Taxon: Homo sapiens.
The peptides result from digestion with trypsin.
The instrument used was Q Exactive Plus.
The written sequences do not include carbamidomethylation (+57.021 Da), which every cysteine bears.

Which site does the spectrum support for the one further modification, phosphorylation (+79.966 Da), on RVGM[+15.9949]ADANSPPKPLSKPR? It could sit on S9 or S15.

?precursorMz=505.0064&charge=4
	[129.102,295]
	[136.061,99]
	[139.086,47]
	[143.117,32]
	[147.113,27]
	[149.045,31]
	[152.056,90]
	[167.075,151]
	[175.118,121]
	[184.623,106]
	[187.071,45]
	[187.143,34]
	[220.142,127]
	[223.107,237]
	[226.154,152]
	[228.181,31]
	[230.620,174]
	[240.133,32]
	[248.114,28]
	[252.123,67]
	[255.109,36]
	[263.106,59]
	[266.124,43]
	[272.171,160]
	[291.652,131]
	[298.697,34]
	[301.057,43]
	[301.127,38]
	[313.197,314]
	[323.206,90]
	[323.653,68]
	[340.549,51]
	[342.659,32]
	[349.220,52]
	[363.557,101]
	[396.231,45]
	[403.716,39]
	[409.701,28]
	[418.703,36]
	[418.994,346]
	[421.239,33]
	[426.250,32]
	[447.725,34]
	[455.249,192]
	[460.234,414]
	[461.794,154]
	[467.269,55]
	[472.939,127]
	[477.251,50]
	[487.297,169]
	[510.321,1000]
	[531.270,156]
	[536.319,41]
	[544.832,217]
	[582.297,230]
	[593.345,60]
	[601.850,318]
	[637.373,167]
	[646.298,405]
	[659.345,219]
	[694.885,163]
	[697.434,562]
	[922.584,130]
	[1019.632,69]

There is a fit between y_4+ at 487.297, y_9++ at 510.321 and y_6+ at 697.434 and S9, and none between y_4+ at 487.297, y_9++ at 510.321 and y_6+ at 697.434 and S15. Site assignment: S9 (RVGM[+15.9949]ADANS[+79.9663]PPKPLSKPR).

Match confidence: firm
Fragment assignments: 510.32: y_9++ | 697.43: y_6+ | 460.23: b_4+ | 646.30: b_6+ | 601.85: y_11-H3PO4++ | 313.20: b_3+ | 582.30: b_6-CH4SO+ | 544.83: y_10-H3PO4++ | 230.62: b_4++ | 487.30: y_4+ | 637.37: y_12-H3PO4++ | 694.89: y_13-H3PO4++ | 272.17: y_2+ | 531.27: b_5+ | 461.79: y_8++ | 226.15: int PK | 922.58: y_8+ | 175.12: y_1+ | 323.21: int PPK | 1019.63: y_9+ | 323.65: b_6++ | 467.27: b_5-CH4SO+ | 349.22: y_6++ | 340.55: y_9+++ | 187.07: int AD | 228.18: a_2+